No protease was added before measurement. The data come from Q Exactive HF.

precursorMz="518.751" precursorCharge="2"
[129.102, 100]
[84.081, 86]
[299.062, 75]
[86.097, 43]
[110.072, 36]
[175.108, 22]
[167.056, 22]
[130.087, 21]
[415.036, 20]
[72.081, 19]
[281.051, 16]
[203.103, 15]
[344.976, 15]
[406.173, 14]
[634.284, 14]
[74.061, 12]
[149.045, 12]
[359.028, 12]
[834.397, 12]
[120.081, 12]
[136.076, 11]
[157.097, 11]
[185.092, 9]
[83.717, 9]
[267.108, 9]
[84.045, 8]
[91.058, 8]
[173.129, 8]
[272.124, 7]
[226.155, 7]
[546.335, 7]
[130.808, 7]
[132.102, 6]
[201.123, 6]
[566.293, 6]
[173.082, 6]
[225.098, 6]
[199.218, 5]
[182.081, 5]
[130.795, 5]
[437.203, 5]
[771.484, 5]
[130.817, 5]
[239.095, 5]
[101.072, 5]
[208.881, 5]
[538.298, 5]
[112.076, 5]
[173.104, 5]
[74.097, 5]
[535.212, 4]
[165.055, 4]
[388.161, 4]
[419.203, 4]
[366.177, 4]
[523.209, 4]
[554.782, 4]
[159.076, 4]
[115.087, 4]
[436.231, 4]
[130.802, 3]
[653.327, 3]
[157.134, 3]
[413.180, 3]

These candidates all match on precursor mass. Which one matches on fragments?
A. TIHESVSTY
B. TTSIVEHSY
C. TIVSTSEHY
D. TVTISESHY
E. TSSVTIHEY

The answer is B.

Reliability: confident
Identified fragments:
72.081  imm V
74.061  a1
84.045  imm E-H2O
86.097  imm L/I
110.072  imm H
136.076  imm Y
175.108  a2
182.081  y1
185.092  b2-H2O
203.103  b2
272.124  b3-H2O
366.177  int. VEH
388.161  y3-H2O
406.173  y3
419.203  b8-H2O²⁺
535.212  y4
634.284  y5
834.397  y7